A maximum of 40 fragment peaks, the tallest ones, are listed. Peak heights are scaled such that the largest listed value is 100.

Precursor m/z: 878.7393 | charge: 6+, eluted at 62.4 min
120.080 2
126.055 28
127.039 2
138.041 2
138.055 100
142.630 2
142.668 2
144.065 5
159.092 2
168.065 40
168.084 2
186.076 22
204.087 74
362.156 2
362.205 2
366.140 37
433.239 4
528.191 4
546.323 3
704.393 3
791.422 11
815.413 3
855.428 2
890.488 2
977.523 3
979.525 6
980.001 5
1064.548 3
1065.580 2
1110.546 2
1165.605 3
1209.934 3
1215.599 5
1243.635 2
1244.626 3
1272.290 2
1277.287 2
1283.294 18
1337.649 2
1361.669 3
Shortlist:
1. VIATRHSHESQDLRVIDFN(HexNAc4Hex5)C(cam)TTSSVSSALANTK, fairly high, 90%
Mods: an N-glycan of composition HexNAc4Hex5 on N19 and carbamidomethylation on C20; Chemical formula: C214H352N52O99S; Theoretical neutral mass: 5266.3829 Da; Precursor mass error: +1.8 ppm; Explained intensity: 84%; Backbone bonds with an ion: 11 of 32; Protein's organism: Homo sapiens; Neutral mass: 5266.392 Da; Order not fixed by the main ion series: V1-D12, L13-D17, F18-T21, S27-A28, N31-K33
What each peak is:
ion	m/z
imm. F	120.080
HexNAc fragment	138.055
HexNAc fragment	144.065
HexNAc-2H2O	168.065
HexNAc-H2O	186.076
HexNAc	204.087
int HSH	362.156
y3	362.205
HexHexNAc	366.140
y4	433.239
Hex2HexNAc	528.191
y5	546.323
y7	704.393
y8	791.422
y9	890.488
y10	977.523
b17++	979.525
y11	1064.548
y12	1165.605
Y0+++	1215.599
Y1+++	1283.294
b12	1361.669

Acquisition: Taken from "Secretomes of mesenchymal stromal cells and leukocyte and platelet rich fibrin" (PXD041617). Species: Homo sapiens. The sample: material: L-PRF conditioned medium; extract: conditioned medium, 3 kDa ultrafiltration. Digestion was done with trypsin. The instrument in this experiment was LTQ Orbitrap Elite; ions were fragmented by HCD.